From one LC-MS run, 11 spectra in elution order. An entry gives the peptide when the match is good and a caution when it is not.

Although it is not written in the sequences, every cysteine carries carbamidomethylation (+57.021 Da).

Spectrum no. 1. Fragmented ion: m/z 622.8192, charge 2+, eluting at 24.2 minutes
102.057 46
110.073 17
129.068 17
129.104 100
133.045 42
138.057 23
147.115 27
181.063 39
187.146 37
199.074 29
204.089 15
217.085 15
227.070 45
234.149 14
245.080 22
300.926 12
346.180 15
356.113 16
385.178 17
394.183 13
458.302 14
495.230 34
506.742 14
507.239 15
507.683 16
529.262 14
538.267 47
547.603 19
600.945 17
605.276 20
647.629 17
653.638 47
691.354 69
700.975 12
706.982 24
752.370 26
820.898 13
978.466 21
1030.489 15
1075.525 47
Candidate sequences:
1. TIQDHSSISEK - 90%
Elemental formula: C51H85N15O21 | Precursor error: +15.6 ppm
Labelled peaks: 110.07 = Imm-H, 147.12 = y1, 187.15 = a2, 385.18 = b7++, 506.74 = y9-H2O++, 507.24 = y9-NH3++, 1030.49 = y9

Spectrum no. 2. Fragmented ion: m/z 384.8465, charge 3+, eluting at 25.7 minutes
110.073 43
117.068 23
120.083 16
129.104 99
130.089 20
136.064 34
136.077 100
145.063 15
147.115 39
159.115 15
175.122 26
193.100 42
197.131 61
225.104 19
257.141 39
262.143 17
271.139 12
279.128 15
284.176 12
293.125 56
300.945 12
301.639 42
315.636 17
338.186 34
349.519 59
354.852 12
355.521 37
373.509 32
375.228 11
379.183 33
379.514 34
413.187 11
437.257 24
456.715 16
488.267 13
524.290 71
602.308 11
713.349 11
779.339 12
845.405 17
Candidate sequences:
1. SGYDQNGFHK - 99%
Elemental formula: C50H69N15O17 | Precursor error: +15.7 ppm
Labelled peaks: 110.07 = Imm-H, 117.07 = a2, 120.08 = Imm-F, 129.10 = y1-H2O, 130.09 = y1-NH3, 136.08 = Imm-Y, 145.06 = b2, 147.12 = y1, 284.18 = y2, 488.27 = y4, 602.31 = y5, 713.35 = y6-NH3, 845.41 = y7

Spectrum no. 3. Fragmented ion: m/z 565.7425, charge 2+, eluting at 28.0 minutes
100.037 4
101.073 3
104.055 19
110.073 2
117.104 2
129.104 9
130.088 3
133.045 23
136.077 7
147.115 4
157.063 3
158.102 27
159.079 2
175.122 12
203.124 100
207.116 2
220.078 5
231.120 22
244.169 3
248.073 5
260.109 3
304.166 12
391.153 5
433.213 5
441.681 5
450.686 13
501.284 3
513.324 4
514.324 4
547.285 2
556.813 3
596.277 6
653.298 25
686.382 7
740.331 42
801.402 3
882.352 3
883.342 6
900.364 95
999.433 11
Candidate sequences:
1. MVCSGYEER - 99%
Elemental formula: C45H71N13O17S2 | Precursor error: +15.2 ppm
Labelled peaks: 104.06 = Imm-M, 133.05 = Imm-C(cam), 136.08 = Imm-Y, 175.12 = y1, 203.12 = a2, 220.08 = internal CS-CO, 231.12 = b2, 248.07 = internal CS, 260.11 = internal VC, 304.17 = y2, 391.15 = b3, 433.21 = y3, 441.68 = y7-H2O++, 450.69 = y7++, 596.28 = y4, 653.30 = y5, 740.33 = y6, 882.35 = y7-H2O, 883.34 = y7-NH3, 900.36 = y7, 999.43 = y8

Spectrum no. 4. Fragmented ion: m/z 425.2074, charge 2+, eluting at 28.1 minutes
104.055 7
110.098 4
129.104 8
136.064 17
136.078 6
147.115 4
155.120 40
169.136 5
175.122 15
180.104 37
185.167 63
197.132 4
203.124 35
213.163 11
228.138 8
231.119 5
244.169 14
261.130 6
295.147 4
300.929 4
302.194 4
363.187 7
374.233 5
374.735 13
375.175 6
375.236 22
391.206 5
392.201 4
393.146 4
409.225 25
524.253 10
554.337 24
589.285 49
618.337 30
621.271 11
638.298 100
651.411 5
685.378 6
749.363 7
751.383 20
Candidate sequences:
1. IM(ox)PEGMR - 85%
Elemental formula: C34H60N10O11S2 | Precursor error: +13.9 ppm
Labelled peaks: 104.06 = Imm-M, 175.12 = y1, 197.13 = b2-CH4SO, 261.13 = b2, 295.15 = y5++, 363.19 = y3, 589.29 = y5

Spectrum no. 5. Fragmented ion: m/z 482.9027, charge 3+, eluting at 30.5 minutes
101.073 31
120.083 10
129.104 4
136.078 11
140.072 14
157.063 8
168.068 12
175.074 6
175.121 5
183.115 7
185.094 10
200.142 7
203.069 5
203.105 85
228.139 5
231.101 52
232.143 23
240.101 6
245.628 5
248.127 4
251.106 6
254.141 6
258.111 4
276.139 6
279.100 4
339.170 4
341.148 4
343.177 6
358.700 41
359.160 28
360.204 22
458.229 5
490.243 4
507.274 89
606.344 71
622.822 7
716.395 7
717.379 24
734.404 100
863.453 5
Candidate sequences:
1. SDYDYLDKDGKK - 60%
Labelled peaks: 136.08 = Imm-Y, 175.07 = a2, 203.07 = b2, 622.82 = y10++

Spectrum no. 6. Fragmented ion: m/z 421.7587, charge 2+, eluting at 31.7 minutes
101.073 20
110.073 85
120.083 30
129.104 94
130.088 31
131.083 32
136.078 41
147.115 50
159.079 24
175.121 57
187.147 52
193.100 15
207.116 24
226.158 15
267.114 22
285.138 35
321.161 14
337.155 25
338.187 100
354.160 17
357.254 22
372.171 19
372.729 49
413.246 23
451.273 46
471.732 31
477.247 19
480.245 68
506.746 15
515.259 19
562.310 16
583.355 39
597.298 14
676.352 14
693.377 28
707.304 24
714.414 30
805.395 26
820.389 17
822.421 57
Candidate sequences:
1. KDELPIK - 90%
Elemental formula: C38H67N9O12 | Precursor error: +14.1 ppm
Labelled peaks: 130.09 = y1-NH3, 147.12 = y1, 357.25 = y3, 413.25 = parent-NH3++, 714.41 = y6

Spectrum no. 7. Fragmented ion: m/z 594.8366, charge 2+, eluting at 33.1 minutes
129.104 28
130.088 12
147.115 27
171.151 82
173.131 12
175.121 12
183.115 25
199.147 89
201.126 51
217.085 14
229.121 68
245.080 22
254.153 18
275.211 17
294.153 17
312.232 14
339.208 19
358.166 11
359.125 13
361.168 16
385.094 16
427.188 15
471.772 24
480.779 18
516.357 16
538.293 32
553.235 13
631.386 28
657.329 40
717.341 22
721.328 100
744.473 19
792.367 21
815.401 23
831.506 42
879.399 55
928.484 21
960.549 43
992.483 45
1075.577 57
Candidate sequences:
1. IDESIDQIKK - 99%
Elemental formula: C51H89N13O19 | Precursor error: +15.9 ppm | From protein: Aminopeptidase (CKN69_01890, A0A2R7ZYV4) | Organism: Carnobacterium divergens
Labelled peaks: 129.10 = y1-H2O, 130.09 = y1-NH3, 147.12 = y1, 201.13 = a2, 229.12 = b2, 275.21 = y2, 358.17 = b3, 427.19 = b4-H2O, 471.77 = y8-H2O++, 480.78 = y8++, 516.36 = y4, 538.29 = y9++, 631.39 = y5, 744.47 = y6, 831.51 = y7, 960.55 = y8, 1075.58 = y9
Looks chimeric with: VVISAPASGDM(ox)K (2+, m/z 595.82): 199.15 = b2, 294.15 = y2, 312.23 = b3, 553.24 = y5, 721.33 = y7, 792.37 = y8, 879.40 = y9, 992.48 = y10

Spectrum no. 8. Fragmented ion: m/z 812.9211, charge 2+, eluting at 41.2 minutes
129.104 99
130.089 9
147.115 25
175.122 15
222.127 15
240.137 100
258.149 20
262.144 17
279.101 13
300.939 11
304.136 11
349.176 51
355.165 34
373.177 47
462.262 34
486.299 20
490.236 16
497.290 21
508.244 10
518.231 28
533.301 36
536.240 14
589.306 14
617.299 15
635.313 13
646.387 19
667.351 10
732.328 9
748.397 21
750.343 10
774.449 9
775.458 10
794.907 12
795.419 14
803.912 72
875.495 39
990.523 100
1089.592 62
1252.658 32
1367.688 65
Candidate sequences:
1. EKDYVDTQLALSDK - 99%
Elemental formula: C70H113N17O27 | Precursor error: +17.5 ppm
Labelled peaks: 129.10 = y1-H2O, 130.09 = y1-NH3, 147.12 = y1, 240.14 = b2-H2O, 258.15 = b2, 262.14 = y2, 279.10 = internal DY, 349.18 = y3, 355.17 = b3-H2O, 373.18 = b3, 462.26 = y4, 508.24 = a4, 518.23 = b4-H2O, 533.30 = y5, 536.24 = b4, 617.30 = b5-H2O, 635.31 = b5, 646.39 = y6, 732.33 = b6-H2O, 748.40 = y13++, 750.34 = b6, 774.45 = y7, 803.91 = parent-H2O++, 875.50 = y8, 990.52 = y9, 1089.59 = y10, 1252.66 = y11, 1367.69 = y12

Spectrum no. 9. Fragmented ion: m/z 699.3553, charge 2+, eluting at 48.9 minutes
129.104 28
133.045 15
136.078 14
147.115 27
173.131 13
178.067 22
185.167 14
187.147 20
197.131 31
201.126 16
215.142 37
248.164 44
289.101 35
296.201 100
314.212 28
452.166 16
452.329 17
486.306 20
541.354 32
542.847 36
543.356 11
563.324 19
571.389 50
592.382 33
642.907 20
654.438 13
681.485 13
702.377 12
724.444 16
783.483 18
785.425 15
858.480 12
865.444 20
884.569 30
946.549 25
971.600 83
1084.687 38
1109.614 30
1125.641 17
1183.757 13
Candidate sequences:
1. CQYYEIPVAVR - 99%
Elemental formula: C63H96N16O18S | Precursor error: +10.8 ppm | From protein: Ribosomal protein eL8/eL30/eS12/Gadd45 domain-containing protein (CKN69_09475, A0A2R8A0G6) | Organism: Carnobacterium divergens
Labelled peaks: 133.05 = a1, 136.08 = Imm-Y, 289.10 = b2, 452.17 = b3, 541.35 = y5, 654.44 = y6, 783.48 = y7, 946.55 = y8, 1109.61 = y9

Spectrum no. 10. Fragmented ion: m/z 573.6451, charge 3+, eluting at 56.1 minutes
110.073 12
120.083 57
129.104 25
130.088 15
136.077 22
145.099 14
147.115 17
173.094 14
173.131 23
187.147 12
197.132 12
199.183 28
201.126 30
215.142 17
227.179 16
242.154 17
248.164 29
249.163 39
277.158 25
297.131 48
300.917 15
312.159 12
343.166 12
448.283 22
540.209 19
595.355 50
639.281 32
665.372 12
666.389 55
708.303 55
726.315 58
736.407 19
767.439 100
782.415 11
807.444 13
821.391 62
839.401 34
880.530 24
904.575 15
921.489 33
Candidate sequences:
1. SAEHDVSILTAFSITK - 99%
Elemental formula: C76H123N19O26 | Precursor error: +14.4 ppm | From protein: D-alanine--D-alanine ligase (ddl, A0A5F0MGW6) | Organism: Carnobacterium divergens
Labelled peaks: 110.07 = Imm-H, 120.08 = Imm-F, 129.10 = y1-H2O, 130.09 = y1-NH3, 145.10 = internal TA-CO, 147.12 = y1, 173.09 = internal TA, 173.13 = internal SI-CO, 187.15 = internal LT-CO, 197.13 = internal LT-H2O, 199.18 = internal IL-CO, 201.13 = internal SI, 215.14 = internal LT, 227.18 = internal IL, 248.16 = y2, 448.28 = y4, 540.21 = b5, 595.36 = y5, 639.28 = b6, 666.39 = y6, 708.30 = b7-H2O, 726.32 = b7, 767.44 = y7, 807.44 = y15-H2O++, 821.39 = b8-H2O, 839.40 = b8, 880.53 = y8

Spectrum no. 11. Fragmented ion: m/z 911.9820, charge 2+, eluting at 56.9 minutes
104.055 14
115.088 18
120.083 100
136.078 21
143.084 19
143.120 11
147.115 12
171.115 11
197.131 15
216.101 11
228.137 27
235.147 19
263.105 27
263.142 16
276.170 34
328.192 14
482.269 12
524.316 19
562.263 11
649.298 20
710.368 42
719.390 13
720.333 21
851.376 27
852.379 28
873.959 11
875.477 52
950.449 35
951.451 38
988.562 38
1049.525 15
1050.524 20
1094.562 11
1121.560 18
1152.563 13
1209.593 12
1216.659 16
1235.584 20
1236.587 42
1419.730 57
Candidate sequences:
1. VYTNEDIIGVEMGAALK - 90%
Elemental formula: C80H131N19O27S | Precursor error: +17.1 ppm | From protein: Glycerol-3-phosphate dehydrogenase [NAD(P)+] (gpsA, A0AAW8RBW7) | Organism: Carnobacterium divergens
Labelled peaks: 104.06 = Imm-M, 136.08 = Imm-Y, 147.12 = y1, 235.15 = a2, 263.14 = b2, 719.39 = y7, 875.48 = y9, 988.56 = y10
Looks chimeric with: GIMNGIDAVVMASGNDTR (2+, m/z 910.95): 171.12 = b2, 276.17 = y2, 562.26 = y5, 649.30 = y6, 720.33 = y7, 851.38 = y8, 950.45 = y9, 1049.53 = y10, 1235.58 = y12

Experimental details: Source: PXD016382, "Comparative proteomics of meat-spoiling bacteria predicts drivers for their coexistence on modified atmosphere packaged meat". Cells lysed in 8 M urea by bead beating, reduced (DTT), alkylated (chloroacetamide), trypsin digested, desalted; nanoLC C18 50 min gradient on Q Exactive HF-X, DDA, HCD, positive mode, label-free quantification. Sample conditions: material: bacterial cells; medium: meat simulation medium; time: exponential growth phase. Proteolytic enzyme: trypsin. Recorded with HCD fragmentation (instrument: Q Exactive HF-X).